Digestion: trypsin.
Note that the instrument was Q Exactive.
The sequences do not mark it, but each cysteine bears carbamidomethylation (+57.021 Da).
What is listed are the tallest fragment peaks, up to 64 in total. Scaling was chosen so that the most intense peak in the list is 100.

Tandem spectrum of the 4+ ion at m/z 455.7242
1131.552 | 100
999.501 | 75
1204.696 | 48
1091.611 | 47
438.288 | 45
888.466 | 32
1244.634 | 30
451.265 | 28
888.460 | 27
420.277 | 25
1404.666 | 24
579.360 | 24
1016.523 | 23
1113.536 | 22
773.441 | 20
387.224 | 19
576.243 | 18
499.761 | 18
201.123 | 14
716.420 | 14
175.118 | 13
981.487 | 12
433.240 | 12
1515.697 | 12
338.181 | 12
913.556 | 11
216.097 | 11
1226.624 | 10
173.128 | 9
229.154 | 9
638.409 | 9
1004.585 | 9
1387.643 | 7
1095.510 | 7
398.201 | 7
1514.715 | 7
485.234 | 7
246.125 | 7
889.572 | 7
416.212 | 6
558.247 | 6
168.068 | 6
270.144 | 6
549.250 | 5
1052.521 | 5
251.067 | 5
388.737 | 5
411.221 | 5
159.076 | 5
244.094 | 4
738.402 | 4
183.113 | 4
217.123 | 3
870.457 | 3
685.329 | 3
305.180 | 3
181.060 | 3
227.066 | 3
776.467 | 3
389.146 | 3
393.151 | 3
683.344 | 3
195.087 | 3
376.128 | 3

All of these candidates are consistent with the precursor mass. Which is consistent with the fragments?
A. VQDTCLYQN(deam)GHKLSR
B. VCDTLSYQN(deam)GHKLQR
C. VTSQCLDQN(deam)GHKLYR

C fits best.

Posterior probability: 99%
Assignments: a2+ 173.128; y1+ 175.118; b2-H2O+ 183.113; int(GH) 195.087; b2+ 201.123; int(SQ) 216.097; int(DQ) 244.094; b3-H2O+ 270.144; y2+ 338.181; int(SQC) 376.128; y6++ 387.224; int(CLD) 389.146; b4-H2O+ 398.201; b4+ 416.212; y3+ 451.265; b5+ 576.243; y4+ 579.360; y5+ 716.420; y6+ 773.441; y7+ 888.466; y8-NH3+ 999.501; y8+ 1016.523; y9-H2O+ 1113.536; y9+ 1131.552; y10-H2O+ 1226.624; y10+ 1244.634; y11-NH3+ 1387.643; y11+ 1404.666; y12-H2O+ 1514.715; y12-NH3+ 1515.697